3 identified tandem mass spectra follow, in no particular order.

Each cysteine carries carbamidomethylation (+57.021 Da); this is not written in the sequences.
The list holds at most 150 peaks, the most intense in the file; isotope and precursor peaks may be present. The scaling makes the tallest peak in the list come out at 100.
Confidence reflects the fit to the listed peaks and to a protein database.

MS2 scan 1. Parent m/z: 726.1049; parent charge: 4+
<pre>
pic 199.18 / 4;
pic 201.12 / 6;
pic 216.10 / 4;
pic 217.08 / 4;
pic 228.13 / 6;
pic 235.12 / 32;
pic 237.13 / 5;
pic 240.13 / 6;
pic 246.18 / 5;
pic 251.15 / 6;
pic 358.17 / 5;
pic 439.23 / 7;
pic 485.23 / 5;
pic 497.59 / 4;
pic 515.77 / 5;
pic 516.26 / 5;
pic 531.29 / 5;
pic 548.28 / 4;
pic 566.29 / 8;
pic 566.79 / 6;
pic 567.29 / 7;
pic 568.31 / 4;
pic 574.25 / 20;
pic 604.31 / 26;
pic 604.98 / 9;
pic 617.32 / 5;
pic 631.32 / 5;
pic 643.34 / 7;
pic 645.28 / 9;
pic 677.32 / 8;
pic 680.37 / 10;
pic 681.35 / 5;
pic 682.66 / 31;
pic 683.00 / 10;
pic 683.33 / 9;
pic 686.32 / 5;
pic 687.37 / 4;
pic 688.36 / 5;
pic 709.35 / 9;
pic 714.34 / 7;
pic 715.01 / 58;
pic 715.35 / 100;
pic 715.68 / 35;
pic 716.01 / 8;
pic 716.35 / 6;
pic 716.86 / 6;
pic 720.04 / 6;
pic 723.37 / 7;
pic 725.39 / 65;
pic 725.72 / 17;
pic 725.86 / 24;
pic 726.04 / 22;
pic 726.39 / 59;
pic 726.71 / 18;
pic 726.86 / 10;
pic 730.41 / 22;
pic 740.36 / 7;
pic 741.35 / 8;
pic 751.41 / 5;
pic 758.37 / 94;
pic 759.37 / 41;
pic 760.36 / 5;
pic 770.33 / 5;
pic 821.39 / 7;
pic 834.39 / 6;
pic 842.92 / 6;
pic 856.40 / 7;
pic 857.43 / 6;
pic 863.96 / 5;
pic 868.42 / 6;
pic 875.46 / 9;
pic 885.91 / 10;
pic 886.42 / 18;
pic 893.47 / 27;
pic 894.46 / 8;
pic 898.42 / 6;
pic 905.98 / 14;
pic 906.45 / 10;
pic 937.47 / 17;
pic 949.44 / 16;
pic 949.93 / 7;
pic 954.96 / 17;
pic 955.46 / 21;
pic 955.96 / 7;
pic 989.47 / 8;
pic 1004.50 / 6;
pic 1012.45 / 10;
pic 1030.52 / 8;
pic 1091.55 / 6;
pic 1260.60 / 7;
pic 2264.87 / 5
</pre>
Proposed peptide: LATDKNDPHLCDFIETHYLNEQVK picked at isotope +1, 90%
Formula: C127H194N34O42S
Precursor neutral mass: 2900.390 Da (M+1 peak)
Fragment matches:
ion	m/z
y2	246.18
internal DKN	358.17
internal LNEQ	485.23
y8 2+	515.77
y8 2+ isotope	516.26
y9 2+	566.29
y9 2+ isotope	566.79
y9 2+ 2nd isotope	567.29
y5	617.32
b6	643.34
y16 3+	682.66
y16 3+ isotope	683.00
y16 3+ 2nd isotope	683.33
y17 3+	715.01
y17 3+ isotope	715.35
y17 3+ 2nd isotope	715.68
y17 3+ 3rd isotope	716.01
y6	730.41
b7-H2O	740.36
b7	758.37
b7 isotope	759.37
internal PHLCDF	770.33
y7-H2O	875.46
y7	893.47
y14 2+	898.42
y15 2+	954.96
y15 2+ isotope	955.46
y15 2+ 2nd isotope	955.96
y8	1030.52

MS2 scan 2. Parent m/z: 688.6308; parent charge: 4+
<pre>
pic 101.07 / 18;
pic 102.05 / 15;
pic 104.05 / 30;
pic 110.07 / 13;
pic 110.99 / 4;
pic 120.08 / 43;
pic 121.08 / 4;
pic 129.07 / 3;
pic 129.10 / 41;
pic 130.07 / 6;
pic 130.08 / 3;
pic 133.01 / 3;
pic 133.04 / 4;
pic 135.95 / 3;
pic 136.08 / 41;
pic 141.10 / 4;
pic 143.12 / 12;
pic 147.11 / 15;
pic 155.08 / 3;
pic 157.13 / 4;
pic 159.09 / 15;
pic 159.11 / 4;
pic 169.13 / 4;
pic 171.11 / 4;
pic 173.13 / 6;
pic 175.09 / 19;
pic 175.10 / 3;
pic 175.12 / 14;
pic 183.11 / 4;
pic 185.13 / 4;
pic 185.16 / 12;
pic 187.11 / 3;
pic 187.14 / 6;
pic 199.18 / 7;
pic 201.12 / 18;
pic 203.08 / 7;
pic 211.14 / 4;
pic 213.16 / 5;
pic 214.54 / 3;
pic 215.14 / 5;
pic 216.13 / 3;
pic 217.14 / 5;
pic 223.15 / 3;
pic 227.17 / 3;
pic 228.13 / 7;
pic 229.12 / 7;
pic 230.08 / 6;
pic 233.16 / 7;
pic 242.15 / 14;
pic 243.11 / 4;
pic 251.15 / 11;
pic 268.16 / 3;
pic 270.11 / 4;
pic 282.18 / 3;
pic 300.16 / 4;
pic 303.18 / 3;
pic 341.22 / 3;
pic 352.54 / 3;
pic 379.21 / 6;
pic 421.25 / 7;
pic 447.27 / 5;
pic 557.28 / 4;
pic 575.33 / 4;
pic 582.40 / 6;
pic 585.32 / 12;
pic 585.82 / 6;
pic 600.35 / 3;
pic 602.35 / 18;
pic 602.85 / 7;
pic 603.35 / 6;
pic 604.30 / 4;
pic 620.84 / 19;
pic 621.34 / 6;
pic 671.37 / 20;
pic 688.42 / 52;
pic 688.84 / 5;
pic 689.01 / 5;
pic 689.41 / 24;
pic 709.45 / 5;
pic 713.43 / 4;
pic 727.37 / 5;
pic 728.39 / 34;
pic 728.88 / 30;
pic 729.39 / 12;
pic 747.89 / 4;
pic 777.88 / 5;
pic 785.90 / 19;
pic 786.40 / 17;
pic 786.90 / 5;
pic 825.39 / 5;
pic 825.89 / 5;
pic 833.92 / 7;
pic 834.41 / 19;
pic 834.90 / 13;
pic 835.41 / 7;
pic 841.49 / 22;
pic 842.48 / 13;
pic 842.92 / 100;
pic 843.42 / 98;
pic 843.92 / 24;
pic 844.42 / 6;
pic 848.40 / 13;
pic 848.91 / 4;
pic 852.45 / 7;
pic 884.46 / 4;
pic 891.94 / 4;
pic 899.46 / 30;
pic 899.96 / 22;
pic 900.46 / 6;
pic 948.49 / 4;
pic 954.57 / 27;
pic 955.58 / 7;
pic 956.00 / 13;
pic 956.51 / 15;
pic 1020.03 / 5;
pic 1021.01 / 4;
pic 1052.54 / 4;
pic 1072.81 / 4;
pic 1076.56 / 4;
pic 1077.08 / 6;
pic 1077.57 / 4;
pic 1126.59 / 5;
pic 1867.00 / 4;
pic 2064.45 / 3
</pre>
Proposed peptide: MAGLKVLQLINDNTATALSYGVFRR, 99%
Formula: C122H203N35O35S
Precursor neutral mass: 2750.494 Da
Fragment matches:
ion	m/z
Imm-Q	101.07
Imm-M	104.05
Imm-F	120.08
Imm-F isotope	121.08
internal AG	129.07
Imm-Y	136.08
internal GL-CO	143.12
internal AL-CO	157.13
internal GL	171.11
internal LS-CO	173.13
a2	175.09
y1	175.12
internal LS-H2O	183.11
internal AL	185.13
internal VL-CO	185.16
internal LI-CO	199.18
internal LS	201.12
b2	203.08
internal VL	213.16
internal LI	227.17
internal IN	228.13
internal ND	230.08
internal LQ	242.15
b5 2+	251.15
internal VLQ	341.22
b8 2+	421.25
y10 2+	585.32
b6	600.35
y11 2+	620.84
y11 2+ isotope	621.34
y12 2+	671.37
b7	713.43
y13 2+	728.39
y13 2+ isotope	728.88
y13 2+ 2nd isotope	729.39
b14-NH3 2+	747.89
y14 2+	785.90
y14 2+ isotope	786.40
y14 2+ 2nd isotope	786.90
y15-H2O 2+	833.92
y15-NH3 2+	834.41
y15-NH3 2+ isotope	834.90
y15-NH3 2+ 2nd isotope	835.41
b8	841.49
y15 2+	842.92
y15 2+ isotope	843.42
y15 2+ 2nd isotope	843.92
y15 2+ 3rd isotope	844.42
y7	884.46
y16 2+	899.46
y16 2+ isotope	899.96
b9	954.57
b9 isotope	955.58
y17 2+	956.00
y17 2+ isotope	956.51
y18 2+	1020.03
y19 2+	1076.56

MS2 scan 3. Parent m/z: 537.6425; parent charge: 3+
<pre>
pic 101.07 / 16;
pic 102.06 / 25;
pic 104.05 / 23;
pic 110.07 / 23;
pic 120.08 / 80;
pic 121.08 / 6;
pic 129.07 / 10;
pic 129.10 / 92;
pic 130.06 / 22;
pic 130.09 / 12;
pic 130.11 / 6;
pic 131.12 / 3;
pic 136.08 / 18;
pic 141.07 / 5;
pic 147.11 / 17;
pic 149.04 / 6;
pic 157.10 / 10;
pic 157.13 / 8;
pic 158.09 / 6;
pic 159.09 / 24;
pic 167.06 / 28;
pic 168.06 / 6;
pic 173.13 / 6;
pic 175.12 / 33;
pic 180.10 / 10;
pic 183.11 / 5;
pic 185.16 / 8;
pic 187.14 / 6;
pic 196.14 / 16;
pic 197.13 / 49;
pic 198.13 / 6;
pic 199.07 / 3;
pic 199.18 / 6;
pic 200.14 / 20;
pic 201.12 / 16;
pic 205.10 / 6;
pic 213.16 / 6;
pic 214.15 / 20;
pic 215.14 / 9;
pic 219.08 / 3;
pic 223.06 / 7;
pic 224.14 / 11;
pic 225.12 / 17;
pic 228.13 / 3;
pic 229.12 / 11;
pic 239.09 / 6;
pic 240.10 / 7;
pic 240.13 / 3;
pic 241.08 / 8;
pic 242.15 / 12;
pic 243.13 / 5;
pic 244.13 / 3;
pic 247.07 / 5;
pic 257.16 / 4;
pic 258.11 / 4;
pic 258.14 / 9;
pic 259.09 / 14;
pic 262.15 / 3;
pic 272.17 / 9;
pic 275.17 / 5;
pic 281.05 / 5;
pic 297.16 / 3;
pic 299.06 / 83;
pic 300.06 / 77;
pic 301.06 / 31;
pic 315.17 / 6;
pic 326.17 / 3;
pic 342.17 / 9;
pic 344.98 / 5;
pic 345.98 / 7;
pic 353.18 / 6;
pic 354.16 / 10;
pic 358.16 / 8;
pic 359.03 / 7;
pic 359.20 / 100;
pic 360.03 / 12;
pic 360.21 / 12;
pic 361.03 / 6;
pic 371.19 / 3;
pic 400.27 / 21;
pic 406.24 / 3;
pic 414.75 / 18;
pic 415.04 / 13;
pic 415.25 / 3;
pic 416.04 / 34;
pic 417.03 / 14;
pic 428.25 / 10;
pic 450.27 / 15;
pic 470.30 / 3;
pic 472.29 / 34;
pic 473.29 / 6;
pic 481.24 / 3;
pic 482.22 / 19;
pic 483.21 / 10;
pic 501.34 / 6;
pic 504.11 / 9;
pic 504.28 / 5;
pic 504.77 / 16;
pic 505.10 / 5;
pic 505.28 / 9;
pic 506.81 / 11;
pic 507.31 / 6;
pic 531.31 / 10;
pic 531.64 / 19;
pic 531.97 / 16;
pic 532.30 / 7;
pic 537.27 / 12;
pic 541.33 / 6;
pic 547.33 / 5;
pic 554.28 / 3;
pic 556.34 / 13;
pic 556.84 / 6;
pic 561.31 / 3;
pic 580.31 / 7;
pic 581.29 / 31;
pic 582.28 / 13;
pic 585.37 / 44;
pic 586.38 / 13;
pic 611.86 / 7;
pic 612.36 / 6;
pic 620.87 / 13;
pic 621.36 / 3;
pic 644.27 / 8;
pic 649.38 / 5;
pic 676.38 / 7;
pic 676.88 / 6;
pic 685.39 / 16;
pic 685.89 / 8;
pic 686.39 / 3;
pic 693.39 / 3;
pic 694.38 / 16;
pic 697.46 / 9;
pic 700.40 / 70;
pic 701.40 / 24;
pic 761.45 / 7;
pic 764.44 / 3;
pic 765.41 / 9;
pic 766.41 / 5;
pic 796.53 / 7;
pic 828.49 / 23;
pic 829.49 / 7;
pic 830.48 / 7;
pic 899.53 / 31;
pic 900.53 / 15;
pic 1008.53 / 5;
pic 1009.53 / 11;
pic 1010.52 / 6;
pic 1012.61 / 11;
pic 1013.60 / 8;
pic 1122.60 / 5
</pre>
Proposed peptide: QLEQ[Deamidated]VIAKDLLPSR, 99%
Formula: C71H123N19O23
Precursor neutral mass: 1609.906 Da
Fragment matches:
ion	m/z
a1	101.07
Imm-E	102.06
y1-NH3	158.09
y1	175.12
y3 2+	180.10
internal VI-CO	185.16
internal AK	200.14
internal Q[Deamidated]V-CO	201.12
internal VI	213.16
a2	214.15
internal LE-CO	215.14
b2-H2O	224.14
b2-NH3	225.12
y4-NH3 2+	228.13
internal Q[Deamidated]V	229.12
internal EQ[Deamidated]-H2O	241.08
b2	242.15
internal LE	243.13
internal KD	244.13
internal EQ[Deamidated]	259.09
y2	262.15
internal AKD	315.17
b3-H2O	353.18
b3-NH3	354.16
internal EQ[Deamidated]V	358.16
y3	359.20
y3 isotope	360.21
b3	371.19
y7-NH3 2+	406.24
y7 2+	414.75
y7 2+ isotope	415.25
internal IAKD	428.25
y8 2+	450.27
internal KDLL	470.30
y4	472.29
b4-H2O	482.22
b9-H2O 2+	504.77
b9-H2O 2+ isotope	505.28
y9 2+	506.81
y9 2+ isotope	507.31
prec-H2O 3+	531.64
prec-H2O 3+ isotope	531.97
prec-H2O 3+ 2nd isotope	532.30
y10 2+	556.34
y10 2+ isotope	556.84
b10-H2O 2+	561.31
b5-H2O	581.29
b5-NH3	582.28
y5	585.37
y5 isotope	586.38
y11-H2O 2+	611.86
y11-H2O 2+ isotope	612.36
y11 2+	620.87
y11 2+ isotope	621.36
y12-H2O 2+	676.38
y12-H2O 2+ isotope	676.88
y12 2+	685.39
y12 2+ isotope	685.89
y12 2+ 2nd isotope	686.39
b6-H2O	694.38
y6	700.40
y6 isotope	701.40
b7-H2O	765.41
y7	828.49
y7 isotope	829.49
y7 2nd isotope	830.48
y8	899.53
y8 isotope	900.53
b9-H2O	1008.53
y9	1012.61
b10-NH3	1122.60

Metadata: Sample organism: Homo sapiens. Enzyme: trypsin. Fragmentation was carried out by HCD.